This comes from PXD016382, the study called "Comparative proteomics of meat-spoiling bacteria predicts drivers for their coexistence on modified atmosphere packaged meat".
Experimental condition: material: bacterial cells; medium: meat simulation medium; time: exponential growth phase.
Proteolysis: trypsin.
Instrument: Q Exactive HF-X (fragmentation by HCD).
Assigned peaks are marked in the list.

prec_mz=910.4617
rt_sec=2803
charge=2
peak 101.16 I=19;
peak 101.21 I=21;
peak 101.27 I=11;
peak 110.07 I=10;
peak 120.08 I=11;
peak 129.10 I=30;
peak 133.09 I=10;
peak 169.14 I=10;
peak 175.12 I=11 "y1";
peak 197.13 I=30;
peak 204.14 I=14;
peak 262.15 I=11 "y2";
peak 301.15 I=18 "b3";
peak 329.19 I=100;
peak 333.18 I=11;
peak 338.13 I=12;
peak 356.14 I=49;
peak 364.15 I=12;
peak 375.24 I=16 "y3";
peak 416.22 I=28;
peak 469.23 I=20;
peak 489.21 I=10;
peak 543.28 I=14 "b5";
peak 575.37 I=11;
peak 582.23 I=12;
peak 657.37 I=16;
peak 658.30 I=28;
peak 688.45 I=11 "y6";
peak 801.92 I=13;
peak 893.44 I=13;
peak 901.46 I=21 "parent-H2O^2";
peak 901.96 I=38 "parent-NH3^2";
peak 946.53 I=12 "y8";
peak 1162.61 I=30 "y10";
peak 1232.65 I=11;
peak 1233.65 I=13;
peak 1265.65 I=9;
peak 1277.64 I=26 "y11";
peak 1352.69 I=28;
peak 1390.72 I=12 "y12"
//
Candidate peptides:
1. KGDELDSEEELTVLSR, probability 99%
Formula: C75H126N20O32
Theoretical neutral mass: 1818.8847 Da
Share of listed intensity explained: 28%
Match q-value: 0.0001
Taxon: Brochothrix thermosphacta
Probably co-isolated: MSHISTGGGASLEFIEGK, 2+, precursor 910.96. Ions: y2 204.14, y3 333.18, b3 356.14, b4 469.23, y13 1265.65, y14 1352.69